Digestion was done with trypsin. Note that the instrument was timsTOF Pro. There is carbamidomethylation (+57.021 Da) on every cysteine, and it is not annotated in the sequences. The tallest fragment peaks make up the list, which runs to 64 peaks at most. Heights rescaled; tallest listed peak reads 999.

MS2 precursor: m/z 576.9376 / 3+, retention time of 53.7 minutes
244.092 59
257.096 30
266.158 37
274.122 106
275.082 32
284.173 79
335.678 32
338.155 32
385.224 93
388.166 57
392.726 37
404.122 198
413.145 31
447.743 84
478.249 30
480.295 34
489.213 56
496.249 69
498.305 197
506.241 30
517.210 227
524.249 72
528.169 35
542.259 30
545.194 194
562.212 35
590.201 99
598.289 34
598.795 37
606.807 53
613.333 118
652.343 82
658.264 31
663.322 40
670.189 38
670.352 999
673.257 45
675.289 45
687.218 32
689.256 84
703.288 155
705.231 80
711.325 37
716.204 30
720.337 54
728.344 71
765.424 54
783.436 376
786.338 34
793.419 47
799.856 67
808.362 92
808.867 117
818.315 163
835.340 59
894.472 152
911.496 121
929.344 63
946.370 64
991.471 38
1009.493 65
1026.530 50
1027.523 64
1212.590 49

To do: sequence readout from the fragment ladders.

Neutral mass 1727.791 Da (precursor m/z 576.9376, 3+).

From a start of water plus a proton (19.018), the y ions read from the C-terminal end:
y2 284.173: +265.155 = possibly H + K
y3 385.224: +101.051 = T
y4 498.305: +113.081 = L/I
y5 613.333: +115.028 = D
y6 670.352: +57.019 = G
y7 783.436: +113.084 = L/I
y8 911.496: +128.060 = Q
y9 1026.530: +115.034 = D
y10 1212.590: +186.060 = W
Step from the last y ion to MH+: 516.21 = residues not identified by this step

b ions in order from the N-terminus, measured from a proton (1.007):
b2 274.122: +273.115 = possibly C(+57.02) + L/I, or S + W
b3 388.166: +114.044 = N
b4 517.210: +129.044 = E
b5 703.288: +186.078 = W
b6 818.315: +115.027 = D
b7 946.370: +128.055 = Q

That gives [273.115]NEWDQLGDLT[265.155]; these steps do not settle the rest. Each L may be isoleucine.

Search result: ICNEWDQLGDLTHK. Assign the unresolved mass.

273.115: IC[Carbamidomethyl], 273.115 by calculation
265.155: HK, 265.154 by calculation
Total: 1727.794 Da calculated, 1727.791 Da from the precursor.

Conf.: 99%
Fragment annotation: int. NE (244.092); b2 (274.122); int. CN (275.082); y2 (284.173); y6^2+ (335.678); y3 (385.224); b3 (388.166); int. CNE (404.122); y8-17^2+ (447.743); y4-18 (480.295); a4 (489.213); y4 (498.305); b4 (517.210); int. CNEW (590.201); y10-17^2+ (598.289); y10-17^2+ iso1 (598.795); y10^2+ (606.807); y5 (613.333); y6-18 (652.343); y6 (670.352); a5 (675.289); b5 (703.288); y12^2+ (728.344); y7-18 (765.424); y7 (783.436); y13-17^2+ (799.856); y13^2+ (808.362); y13^2+ iso1 (808.867); b6 (818.315); y8-17 (894.472); y8 (911.496); b7-17 (929.344); b7 (946.370); y9-17 (1009.493); y9 (1026.530); y10 (1212.590)